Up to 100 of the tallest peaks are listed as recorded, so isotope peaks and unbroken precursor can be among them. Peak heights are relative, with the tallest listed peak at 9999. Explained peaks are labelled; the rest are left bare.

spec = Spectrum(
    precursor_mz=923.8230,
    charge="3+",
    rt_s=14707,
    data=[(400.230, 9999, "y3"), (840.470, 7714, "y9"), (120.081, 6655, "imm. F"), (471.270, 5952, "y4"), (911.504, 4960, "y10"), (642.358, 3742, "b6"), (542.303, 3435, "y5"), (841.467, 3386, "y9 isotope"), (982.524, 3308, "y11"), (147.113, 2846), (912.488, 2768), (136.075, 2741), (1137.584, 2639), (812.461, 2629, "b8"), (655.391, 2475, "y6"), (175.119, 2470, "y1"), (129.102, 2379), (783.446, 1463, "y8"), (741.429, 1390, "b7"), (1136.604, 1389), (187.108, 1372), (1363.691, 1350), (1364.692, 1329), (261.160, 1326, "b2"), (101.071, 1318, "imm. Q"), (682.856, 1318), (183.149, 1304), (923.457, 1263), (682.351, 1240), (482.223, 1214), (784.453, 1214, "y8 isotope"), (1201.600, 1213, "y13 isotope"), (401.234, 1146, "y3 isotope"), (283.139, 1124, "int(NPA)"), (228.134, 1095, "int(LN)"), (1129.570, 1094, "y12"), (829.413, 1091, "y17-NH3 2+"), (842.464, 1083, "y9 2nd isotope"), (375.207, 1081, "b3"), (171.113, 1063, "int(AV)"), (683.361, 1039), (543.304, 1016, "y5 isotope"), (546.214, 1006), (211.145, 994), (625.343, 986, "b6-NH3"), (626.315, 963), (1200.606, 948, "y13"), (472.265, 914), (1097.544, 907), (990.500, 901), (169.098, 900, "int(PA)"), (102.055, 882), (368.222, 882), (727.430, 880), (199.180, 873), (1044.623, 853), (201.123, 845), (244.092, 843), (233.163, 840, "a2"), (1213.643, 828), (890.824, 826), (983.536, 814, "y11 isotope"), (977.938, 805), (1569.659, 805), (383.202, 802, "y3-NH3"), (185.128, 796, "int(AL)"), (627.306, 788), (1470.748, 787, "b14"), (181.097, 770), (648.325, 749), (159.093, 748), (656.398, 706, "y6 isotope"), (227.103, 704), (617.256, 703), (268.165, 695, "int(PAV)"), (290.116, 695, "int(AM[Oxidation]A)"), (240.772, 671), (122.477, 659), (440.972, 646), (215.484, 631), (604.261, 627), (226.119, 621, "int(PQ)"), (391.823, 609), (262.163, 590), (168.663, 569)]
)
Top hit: FLNPAVVAPDAFDIVAM[Oxidation]AAGGALAAPQR
How sure: almost certain, 99%
Chemical formula: C125H197N33O36S; Calculated mass: 2768.4320 Da; Error: +5.5 ppm; Share of listed intensity explained: 62%; Species: Homo sapiens; Neutral mass: 2768.447 Da; Residues whose order the peaks leave open: F1-L2, P4-V6, P9-I14, G21-A22, P26-Q27

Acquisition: This one is from Homo sapiens. Conditions of this sample: material: cell line; strain: OVCA433. The protease used was trypsin. Fragmented using HCD.